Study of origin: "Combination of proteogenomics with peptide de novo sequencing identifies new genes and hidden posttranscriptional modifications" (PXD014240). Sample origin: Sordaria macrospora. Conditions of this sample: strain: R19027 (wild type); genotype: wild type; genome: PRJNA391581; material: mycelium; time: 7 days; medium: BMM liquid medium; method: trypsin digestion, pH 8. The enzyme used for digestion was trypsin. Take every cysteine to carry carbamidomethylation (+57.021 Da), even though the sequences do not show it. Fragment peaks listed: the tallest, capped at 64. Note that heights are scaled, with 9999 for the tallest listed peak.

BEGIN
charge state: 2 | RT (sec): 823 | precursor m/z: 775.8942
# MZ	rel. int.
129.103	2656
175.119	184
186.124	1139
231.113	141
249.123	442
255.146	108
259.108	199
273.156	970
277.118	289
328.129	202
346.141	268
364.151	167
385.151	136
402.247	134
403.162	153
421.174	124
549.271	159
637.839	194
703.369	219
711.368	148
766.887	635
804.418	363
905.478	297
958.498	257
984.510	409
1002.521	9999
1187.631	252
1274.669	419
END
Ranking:
  EFSGKPTTTAEQVR (confidence 99%)
Modifications: none
Formula: C66H107N19O24
Monoisotopic mass: 1549.7736 Da
Precursor error: +0.1 ppm
Cleavages seen: 10 of 13
Protein match: Adenylate kinase (ADK1, A0A8S9A1C4)
Protein's organism: Sordaria macrospora
Neutral mass: 1549.774 Da
Order not fixed by the main ion series: T9-E11, Q12-V13
Peaks accounted for: 175.119 = y1, 186.124 = int(GK), 249.123 = a2, 255.146 = int(SGK-H2O), 259.108 = b2-H2O, 273.156 = int(SGK), 277.118 = b2, 346.141 = b3-H2O, 364.151 = b3, 402.247 = y3, 403.162 = b4-H2O, 421.174 = b4, 549.271 = b5, 637.839 = y12 2+, 703.369 = y6, 711.368 = y13 2+, 766.887 = precursor-H2O 2+, 804.418 = y7, 905.478 = y8, 984.510 = y9-H2O, 1002.521 = y9, 1187.631 = y11, 1274.669 = y12